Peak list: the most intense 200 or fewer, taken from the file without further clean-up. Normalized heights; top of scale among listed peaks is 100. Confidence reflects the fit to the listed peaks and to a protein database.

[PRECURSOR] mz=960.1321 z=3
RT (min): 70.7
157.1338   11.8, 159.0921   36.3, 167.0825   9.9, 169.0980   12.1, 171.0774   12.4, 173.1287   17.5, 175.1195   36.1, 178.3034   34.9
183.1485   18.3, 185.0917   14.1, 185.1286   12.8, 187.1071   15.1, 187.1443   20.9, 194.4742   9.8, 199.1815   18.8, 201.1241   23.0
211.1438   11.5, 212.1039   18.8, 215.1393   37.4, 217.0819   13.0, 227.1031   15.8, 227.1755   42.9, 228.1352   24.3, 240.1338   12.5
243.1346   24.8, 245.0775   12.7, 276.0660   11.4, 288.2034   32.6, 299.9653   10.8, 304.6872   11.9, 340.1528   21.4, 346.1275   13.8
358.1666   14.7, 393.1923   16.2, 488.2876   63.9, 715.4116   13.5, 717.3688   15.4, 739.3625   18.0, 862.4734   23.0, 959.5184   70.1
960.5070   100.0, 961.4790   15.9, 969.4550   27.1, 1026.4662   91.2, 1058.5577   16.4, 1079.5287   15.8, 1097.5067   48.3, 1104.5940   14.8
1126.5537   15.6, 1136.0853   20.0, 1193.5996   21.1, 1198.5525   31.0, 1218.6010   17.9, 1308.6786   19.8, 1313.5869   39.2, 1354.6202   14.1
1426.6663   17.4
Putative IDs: {"EIDVDNNPSILEILDTAGTEQFASMR": "high, 90%"}
Mods: none
Elemental formula: C122H196N32O46S
Error: +1.5 ppm
Matched intensity: 31%
Cleavages seen: 11 of 25
Neutral mass: 2877.374 Da
Fragment assignments: 175.1195 -> y1; 215.1393 -> a2; 243.1346 -> b2; 340.1528 -> b3-H2O; 358.1666 -> b3; 393.1923 -> y3; 739.3625 -> y6; 969.4550 -> y8; 1026.4662 -> y9; 1097.5067 -> b10; 1198.5525 -> y11; 1313.5869 -> y12; 1426.6663 -> y13

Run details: The enzyme used for digestion was trypsin. Spectrometer: Orbitrap Fusion Lumos.